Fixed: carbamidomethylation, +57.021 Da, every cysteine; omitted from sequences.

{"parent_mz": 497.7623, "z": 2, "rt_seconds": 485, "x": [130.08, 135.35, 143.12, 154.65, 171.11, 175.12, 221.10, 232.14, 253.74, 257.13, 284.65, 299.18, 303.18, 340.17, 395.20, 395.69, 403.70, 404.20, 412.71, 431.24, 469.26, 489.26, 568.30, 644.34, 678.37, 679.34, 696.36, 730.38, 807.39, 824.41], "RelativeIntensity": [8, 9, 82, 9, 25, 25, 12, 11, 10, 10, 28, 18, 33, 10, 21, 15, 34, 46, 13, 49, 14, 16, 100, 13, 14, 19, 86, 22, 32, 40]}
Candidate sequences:
1) GLQQHQAGR: very strong, 99%
Calculated mass: 993.5104 Da; Mass error: -0.4 ppm; Share of listed intensity explained: 80%; Bond coverage: 8 of 8; From protein: Mitochondrial inner membrane protein Mpv17 (Mpv17, P19258); Residues: 42-50; Taxon: Mus musculus; Measured neutral mass: 993.510 Da
Annotated peaks: 568.30 y5; 696.36 y6; 143.12 a2; 431.24 y4; 404.20 y7-NH3(2+); 824.41 y7; 303.18 y3; 807.39 y7-NH3; 284.65 y5(2+); 175.12 y1; 171.11 b2; 679.34 y6-NH3; 299.18 b3; 489.26 precursor-NH3(2+); 469.26 y8(2+); 412.71 y7(2+); 232.14 y2; 257.13 internal-QQ; 340.17 y6-NH3(2+)

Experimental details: Organism: Mus musculus. Sample details: material: liver; extract: carbamyl-lysine peptide immunoenrichment. Digested with trypsin. Instrument: Orbitrap Fusion Lumos; fragmentation: HCD.